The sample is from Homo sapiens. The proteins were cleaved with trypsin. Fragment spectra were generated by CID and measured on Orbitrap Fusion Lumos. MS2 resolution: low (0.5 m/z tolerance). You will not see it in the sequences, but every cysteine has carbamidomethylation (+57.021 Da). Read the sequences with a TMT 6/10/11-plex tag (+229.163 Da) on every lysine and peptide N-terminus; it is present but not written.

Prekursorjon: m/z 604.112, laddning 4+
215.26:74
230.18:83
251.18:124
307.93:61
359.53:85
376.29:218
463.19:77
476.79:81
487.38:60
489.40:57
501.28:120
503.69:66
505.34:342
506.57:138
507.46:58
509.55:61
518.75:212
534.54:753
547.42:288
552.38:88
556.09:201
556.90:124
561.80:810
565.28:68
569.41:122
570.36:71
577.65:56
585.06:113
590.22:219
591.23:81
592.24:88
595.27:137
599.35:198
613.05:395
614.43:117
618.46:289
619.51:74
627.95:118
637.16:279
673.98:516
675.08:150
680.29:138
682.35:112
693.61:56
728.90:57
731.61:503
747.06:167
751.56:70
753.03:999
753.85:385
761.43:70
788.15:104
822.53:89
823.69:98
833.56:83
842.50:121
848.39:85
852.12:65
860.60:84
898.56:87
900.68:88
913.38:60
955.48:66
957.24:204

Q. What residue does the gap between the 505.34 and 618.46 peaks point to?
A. With a residue mass of 113.08, leucine or isoleucine (L/I) matches the gap of 113.12.

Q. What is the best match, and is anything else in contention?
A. RDLPGALDEKELIEK
ID confidence: confident, 99%
Could also be: none

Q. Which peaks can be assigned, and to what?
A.
561.80,b11^3
534.54,b8^2
673.98,y7^2
731.61,y4 or y8^2
505.34,y2
618.46,y3
376.29,y1
957.24,y13^2
680.29,b14^3
251.18,b2^2
501.28,b2
614.43,b3
788.15,y9^2
823.69,y10^2
822.53,b6-17
900.68,y12^2
898.56,b12^2
860.60,y5
476.79,b7^2
619.51,y3+i
751.56,b5-17
852.12,y11^2
307.93,b3^2
487.38,y2-18

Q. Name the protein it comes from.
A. ADP-ribosylation factor-like protein 8A (ARL8A, Q96BM9), residues 132 to 146.

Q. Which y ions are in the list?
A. y1, y2, y3, y5, y7, y9, y10, y11, y12 and y13.

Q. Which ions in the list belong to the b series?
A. b2, b3, b7, b8, b11, b12 and b14.